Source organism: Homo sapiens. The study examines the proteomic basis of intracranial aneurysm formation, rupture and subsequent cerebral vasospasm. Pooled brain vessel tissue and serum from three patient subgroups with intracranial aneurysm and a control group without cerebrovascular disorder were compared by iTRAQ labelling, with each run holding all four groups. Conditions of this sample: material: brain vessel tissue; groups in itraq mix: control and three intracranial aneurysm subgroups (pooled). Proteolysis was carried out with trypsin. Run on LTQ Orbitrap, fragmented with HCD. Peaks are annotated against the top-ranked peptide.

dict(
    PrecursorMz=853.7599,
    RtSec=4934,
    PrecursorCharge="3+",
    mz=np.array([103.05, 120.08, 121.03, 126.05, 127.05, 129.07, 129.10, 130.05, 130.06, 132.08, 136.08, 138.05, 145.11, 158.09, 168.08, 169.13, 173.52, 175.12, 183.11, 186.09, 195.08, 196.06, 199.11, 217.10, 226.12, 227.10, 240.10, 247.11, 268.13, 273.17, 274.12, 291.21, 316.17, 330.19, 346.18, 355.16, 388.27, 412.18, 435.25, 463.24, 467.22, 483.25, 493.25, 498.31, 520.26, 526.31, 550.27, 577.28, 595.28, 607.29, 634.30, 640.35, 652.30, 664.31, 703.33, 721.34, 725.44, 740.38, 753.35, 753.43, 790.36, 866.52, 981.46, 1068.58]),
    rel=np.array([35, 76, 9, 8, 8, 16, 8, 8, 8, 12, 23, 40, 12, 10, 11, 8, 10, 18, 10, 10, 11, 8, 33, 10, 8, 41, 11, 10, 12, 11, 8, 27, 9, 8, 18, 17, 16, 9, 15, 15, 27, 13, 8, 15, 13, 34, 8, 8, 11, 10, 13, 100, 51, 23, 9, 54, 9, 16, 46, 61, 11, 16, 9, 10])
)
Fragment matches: 175.12 -> y1 +R | 467.22 -> y3 +YE | 595.28 -> y4 +Q | 652.30 -> y5 +G | 753.35 -> y6 +T | 981.46 -> y8 +EV | 273.17 -> b1 +[iTRAQ4plex]-Q | 330.19 -> b2 +G | 526.31 -> b4 +PV | 640.35 -> b5 +N | 753.43 -> b6 +L | 866.52 -> b7 +L | 1068.58 -> b9 +SD | 158.09 -> y1-NH3 | 498.31 -> a4 | 725.44 -> a6 | 355.16 -> internal-PEQ | 412.18 -> internal-PEQG | 136.08 -> immonium Y | 145.11 -> tag ion
Call: [iTRAQ4plex]-QGPVNLLSDPEQGVEVTGQYER
Posterior probability: 99%
Lower-ranked matches: none close
PTMs: an iTRAQ 4-plex tag on the N-terminus
Molecular formula: C107[13C]3H175N30[15N]O39
Calculated monoisotopic mass: 2558.2734 Da
Share of listed intensity explained: 41%
Bond coverage: 13 of 21
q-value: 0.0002
Protein's organism: Homo sapiens
Residues whose order the peaks leave open: P3-V4, S8-D9, P10-V14, E15-V16, Y20-E21